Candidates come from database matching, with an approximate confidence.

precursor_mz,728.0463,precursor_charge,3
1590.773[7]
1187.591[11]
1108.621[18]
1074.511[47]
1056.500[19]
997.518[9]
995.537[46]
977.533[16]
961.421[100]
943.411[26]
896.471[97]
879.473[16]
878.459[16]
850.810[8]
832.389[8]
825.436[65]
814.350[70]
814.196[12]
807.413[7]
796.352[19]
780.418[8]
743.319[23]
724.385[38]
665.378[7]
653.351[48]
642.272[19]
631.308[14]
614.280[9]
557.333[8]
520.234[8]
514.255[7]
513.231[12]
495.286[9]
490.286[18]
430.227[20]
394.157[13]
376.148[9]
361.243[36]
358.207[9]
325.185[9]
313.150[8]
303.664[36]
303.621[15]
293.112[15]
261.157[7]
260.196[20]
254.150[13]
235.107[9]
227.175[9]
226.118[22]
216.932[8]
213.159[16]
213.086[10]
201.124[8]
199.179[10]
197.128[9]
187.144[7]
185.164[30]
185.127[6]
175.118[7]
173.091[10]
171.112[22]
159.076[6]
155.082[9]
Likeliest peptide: TPQSAEEAFLLVATAYETLK (high)
Elemental formula: C99H156N22O33; Share of listed intensity explained: 77%; Protein: DnaJ homolog subfamily C member 25 (DNAJC25, Q9H1X3); Taxon: Homo sapiens; Precursor neutral mass: 2181.117 Da; Residues whose order the peaks leave open: T1-E6, L19-K20
Fragment matches: 260.196 = y2; 361.243 = y3; 490.286 = y4; 653.351 = y5; 724.385 = y6; 825.436 = y7; 896.471 = y8; 995.537 = y9; 1108.621 = y10; 614.280 = b6; 743.319 = b7; 814.350 = b8; 961.421 = b9; 1074.511 = b10; 1187.591 = b11; 878.459 = y8-H2O; 977.533 = y9-H2O; 796.352 = b8-H2O; 943.411 = b9-H2O; 1056.500 = b10-H2O; 171.112 = a2; 155.082 = internal AT-H2O; 159.076 = internal SA; 173.091 = internal AT; 185.164 = internal LV-CO; 199.179 = internal LL-CO; 213.159 = internal LV; 226.118 = internal PQ; 227.175 = internal LL; 235.107 = internal AY; 261.157 = internal FL; 293.112 = internal YE; 313.150 = internal PQS; 376.148 = internal YET-H2O; 394.157 = internal YET; 513.231 = internal PQSAE; 642.272 = internal PQSAEE

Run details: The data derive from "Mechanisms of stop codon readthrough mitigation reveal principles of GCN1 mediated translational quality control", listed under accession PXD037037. The study's record names Caenorhabditis elegans and Homo sapiens. The proteins underwent trypsin digestion. Note that the data were acquired on Q Exactive HF with HCD fragmentation.